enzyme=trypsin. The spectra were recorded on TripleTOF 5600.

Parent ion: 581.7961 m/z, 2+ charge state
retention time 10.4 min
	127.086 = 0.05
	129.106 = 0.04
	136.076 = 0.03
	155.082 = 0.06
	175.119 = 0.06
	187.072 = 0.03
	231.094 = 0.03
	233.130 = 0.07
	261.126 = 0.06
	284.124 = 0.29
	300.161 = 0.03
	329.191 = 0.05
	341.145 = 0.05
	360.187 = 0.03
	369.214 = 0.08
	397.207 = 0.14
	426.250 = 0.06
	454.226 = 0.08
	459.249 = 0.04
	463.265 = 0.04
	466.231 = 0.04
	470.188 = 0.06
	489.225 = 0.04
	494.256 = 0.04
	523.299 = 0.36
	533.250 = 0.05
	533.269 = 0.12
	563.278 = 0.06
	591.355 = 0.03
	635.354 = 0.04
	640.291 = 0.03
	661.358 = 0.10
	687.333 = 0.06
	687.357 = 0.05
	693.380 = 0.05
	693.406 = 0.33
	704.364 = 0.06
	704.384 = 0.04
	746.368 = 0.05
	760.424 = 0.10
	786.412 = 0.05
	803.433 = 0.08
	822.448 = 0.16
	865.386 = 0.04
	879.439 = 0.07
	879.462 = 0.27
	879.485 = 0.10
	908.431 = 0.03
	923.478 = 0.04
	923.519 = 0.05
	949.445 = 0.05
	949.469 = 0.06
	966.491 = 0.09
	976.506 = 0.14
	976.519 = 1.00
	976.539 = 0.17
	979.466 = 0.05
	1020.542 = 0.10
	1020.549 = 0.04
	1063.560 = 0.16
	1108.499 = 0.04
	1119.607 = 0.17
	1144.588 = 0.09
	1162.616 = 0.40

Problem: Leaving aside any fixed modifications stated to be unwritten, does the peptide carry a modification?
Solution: No, none.

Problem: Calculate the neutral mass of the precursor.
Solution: The neutral mass is 1161.578 Da, from (m/z − 1.00728) × 2.

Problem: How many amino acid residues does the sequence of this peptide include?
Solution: The peptide is 12 residues long.

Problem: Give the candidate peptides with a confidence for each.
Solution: GEPGEIGPPGPR
Confidence: high

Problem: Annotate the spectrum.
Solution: 976.52 y10, 523.30 y5, 693.41 y7, 284.12 b3, 879.46 y9, 822.45 y8, 397.21 internal PGEI, 454.23 internal PGEIG, 155.08 internal PG, 175.12 y1, 470.19 b5, 426.25 y4, 127.09 internal PG-CO, 341.15 b4, 329.19 y3, 640.29 b7, 187.07 b2

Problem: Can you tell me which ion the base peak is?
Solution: Ion y10 is the peak at m/z 976.519: the last 10 residues (PGEIGPPGPR), charge 1+.